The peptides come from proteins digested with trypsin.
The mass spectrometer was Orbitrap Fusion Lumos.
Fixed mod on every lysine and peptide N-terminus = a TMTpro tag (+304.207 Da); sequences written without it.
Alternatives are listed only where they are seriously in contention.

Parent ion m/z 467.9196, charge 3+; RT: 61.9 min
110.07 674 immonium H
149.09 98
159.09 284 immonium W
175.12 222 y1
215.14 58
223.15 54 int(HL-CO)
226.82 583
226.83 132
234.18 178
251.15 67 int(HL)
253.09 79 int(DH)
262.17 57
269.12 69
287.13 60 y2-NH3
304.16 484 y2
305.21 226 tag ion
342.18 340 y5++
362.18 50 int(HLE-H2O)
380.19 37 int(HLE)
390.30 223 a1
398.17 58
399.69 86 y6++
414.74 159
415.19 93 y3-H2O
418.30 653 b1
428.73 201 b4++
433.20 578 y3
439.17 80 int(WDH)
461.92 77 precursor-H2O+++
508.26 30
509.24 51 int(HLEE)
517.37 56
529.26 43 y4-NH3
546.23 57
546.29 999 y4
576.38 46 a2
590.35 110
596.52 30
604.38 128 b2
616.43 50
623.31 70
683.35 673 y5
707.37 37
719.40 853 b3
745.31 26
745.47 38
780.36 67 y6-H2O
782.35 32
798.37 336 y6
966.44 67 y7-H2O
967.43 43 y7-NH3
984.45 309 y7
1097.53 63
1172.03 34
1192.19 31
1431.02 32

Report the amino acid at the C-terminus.
R (arginine).

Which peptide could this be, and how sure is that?
#1 LWDHLEER, confident